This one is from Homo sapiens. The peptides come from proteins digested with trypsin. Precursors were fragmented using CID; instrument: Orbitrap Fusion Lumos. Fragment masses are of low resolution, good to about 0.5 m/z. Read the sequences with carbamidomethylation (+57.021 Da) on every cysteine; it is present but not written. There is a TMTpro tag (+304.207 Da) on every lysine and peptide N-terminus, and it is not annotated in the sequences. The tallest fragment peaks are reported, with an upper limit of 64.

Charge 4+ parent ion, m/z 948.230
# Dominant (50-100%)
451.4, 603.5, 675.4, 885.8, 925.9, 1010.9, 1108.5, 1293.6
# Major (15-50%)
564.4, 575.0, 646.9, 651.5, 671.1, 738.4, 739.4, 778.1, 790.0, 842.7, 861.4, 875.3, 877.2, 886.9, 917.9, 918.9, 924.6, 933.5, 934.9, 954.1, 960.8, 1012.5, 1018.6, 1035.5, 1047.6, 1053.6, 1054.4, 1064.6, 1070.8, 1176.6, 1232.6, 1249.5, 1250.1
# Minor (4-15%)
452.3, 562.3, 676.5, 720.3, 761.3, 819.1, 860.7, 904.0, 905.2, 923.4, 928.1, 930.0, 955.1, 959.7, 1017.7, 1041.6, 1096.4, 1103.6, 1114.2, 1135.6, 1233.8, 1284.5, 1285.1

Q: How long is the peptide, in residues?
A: 29 residues in total.

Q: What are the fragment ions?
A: 451.4 y1 | 452.3 y1 M+1 | 562.3 b2 | 564.4 y2 | 575.0 y8^2 | 603.5 y9^2 | 646.9 y10^2 | 651.5 y3 | 675.4 b3 | 676.5 b3 M+1 | 738.4 y4 | 739.4 y4 M+1 | 778.1 y12^2 | 842.7 y13^2 | 885.8 y14^2 | 954.1 b14^2 | 1010.9 b15^2 | 1035.5 y17^2 | 1054.4 b16^2 | 1103.6 b7 | 1176.6 b18^2 | 1232.6 b8 | 1233.8 b8 M+1 | 1293.6 b20^2

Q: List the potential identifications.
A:
1. EQLPPM[Oxidation]SEDFLLDALSEDFSGPQNASSLK (confidence 0.99)